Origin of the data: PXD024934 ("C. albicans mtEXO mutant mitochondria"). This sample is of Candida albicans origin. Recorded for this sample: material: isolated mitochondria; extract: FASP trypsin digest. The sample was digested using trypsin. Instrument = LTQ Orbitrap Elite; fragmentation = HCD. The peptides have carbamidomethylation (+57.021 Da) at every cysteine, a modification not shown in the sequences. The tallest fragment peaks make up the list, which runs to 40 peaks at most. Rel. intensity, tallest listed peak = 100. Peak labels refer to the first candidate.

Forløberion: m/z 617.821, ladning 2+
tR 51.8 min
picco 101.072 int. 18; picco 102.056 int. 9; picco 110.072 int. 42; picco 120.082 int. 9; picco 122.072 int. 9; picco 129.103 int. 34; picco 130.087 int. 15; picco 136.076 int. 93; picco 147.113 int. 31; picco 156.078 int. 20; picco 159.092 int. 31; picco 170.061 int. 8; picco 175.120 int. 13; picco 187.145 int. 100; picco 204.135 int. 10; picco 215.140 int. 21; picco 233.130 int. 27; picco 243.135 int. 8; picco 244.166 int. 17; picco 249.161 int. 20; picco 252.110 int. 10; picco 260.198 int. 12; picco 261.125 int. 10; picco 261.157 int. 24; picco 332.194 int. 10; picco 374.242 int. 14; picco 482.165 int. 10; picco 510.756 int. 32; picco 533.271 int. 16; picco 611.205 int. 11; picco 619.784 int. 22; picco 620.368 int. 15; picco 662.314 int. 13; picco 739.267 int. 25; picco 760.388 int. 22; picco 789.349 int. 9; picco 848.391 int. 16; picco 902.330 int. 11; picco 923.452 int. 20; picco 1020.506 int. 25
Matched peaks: {"Q immonium": 101.072, "E immonium": 102.056, "y1-18": 129.103, "y1-17": 130.087, "Y immonium": 136.076, "y1": 147.113, "a2": 187.145, "b2": 215.140, "internal-PY-28": 233.130, "internal-EI": 243.135, "y2": 260.198, "internal-PY": 261.125, "y8^2": 510.756, "y6": 760.388, "y7": 923.452, "y8": 1020.506}
Assignment: TLPYNQEEIK
Confidence: 99%
Chemical formula: C55H87N13O19
Calculated mass: 1233.6241 Da
Backbone bonds with an ion: 5 of 9